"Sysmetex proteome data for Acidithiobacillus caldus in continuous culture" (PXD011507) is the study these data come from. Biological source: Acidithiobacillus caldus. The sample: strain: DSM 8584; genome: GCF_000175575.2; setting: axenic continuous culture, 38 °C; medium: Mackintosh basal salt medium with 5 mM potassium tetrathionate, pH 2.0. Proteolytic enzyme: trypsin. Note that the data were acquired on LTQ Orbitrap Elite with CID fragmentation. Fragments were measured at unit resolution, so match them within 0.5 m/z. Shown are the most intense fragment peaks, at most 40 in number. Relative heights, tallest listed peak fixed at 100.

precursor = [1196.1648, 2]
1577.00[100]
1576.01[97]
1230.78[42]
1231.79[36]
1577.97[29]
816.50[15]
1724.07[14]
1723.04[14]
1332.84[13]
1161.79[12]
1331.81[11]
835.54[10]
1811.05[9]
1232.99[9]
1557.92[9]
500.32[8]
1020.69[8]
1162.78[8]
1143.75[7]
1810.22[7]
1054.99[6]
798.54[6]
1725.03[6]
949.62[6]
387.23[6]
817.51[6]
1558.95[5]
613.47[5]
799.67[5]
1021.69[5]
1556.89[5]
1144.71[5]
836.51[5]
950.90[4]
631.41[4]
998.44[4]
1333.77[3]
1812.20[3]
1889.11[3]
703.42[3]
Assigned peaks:
y7	835.54
y8	949.62
y9	1020.69
y11	1230.78
y12	1331.81
y14	1576.01
y15	1723.04
y16	1810.22
b8	816.50
b11	1161.79
b15	1556.89
b17	1725.03
y14-H2O	1557.92
b8-H2O	798.54
b11-H2O	1143.75
y7 iso1	836.51
y9 iso1	1021.69
b11 iso1	1162.78
y11 iso1	1231.79
y14 iso1	1577.00
y15 iso1	1724.07
y16 iso1	1811.05
Proposed sequence: VAIIGQSFPFTPIANPAYFIPK (0.99)
Mods: none | Theoretical neutral mass: 2390.3038 Da | Mass error: +4.7 ppm | Share of listed intensity explained: 78% | Backbone bonds with an ion: 9 of 21 | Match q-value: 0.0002 | Neutral mass: 2390.315 Da